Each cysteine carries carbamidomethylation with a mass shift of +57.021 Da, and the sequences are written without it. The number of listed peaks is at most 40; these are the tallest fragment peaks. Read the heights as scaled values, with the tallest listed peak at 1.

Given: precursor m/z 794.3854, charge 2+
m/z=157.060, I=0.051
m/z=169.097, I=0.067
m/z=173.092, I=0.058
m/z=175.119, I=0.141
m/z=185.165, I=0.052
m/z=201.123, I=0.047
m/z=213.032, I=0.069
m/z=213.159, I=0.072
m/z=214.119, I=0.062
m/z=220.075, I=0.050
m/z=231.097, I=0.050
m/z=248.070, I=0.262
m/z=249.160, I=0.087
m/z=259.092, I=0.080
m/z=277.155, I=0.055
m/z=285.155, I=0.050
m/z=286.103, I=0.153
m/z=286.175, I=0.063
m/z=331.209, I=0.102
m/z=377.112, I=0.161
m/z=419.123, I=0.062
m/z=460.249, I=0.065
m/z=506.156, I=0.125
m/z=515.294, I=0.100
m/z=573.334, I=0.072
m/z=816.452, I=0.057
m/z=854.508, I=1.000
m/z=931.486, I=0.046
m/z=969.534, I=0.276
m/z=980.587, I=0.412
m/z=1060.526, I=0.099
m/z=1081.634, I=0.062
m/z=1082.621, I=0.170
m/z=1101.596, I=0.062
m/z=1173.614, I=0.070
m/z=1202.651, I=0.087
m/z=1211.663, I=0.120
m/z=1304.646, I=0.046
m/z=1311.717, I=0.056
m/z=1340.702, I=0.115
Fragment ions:
169.097,internal-PA
175.119,y1
220.075,a2
231.097,internal-EE-CO
248.070,b2
259.092,internal-EE
331.209,y3
377.112,b3
419.123,internal-CEE
460.249,y4
506.156,b4
573.334,y5
854.508,y8
969.534,y9
1082.621,y10
1211.663,y11
1340.702,y12
Rank 1: SCEELDPALIEGVR
Confidence in the match: 99%
Modifications: only the fixed ones
Mass error: -3.0 ppm
Explained intensity: 60%
Taxon: Ruegeria pomeroyi
Observed mass: 1586.756 Da
Probable second peptide in the scan: IYTETPAALLPAATR/2 at m/z 794.44, with b2 277.155, y5 515.294, y10 980.587, y11 1081.634, y13 1311.717

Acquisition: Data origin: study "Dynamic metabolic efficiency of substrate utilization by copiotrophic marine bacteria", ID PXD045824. The study covers Alteromonas macleodii and Ruegeria pomeroyi DSS-3. Two copiotrophic marine bacteria, Ruegeria pomeroyi DSS-3 and Alteromonas macleodii MIT1002, were grown in batch culture on glucose, acetate, or both at equal carbon equivalents. Growth, uptake, respiration and gene and protein expression were followed through the growth cycle to understand determinants of bacterial growth and carbon use efficiency. Proteomes of biological triplicates were measured by label-free LC-MS/MS. Sample details: strain: DSS-3; material: cells; medium: acetate. Digested with trypsin. The measurements were made on Orbitrap Fusion.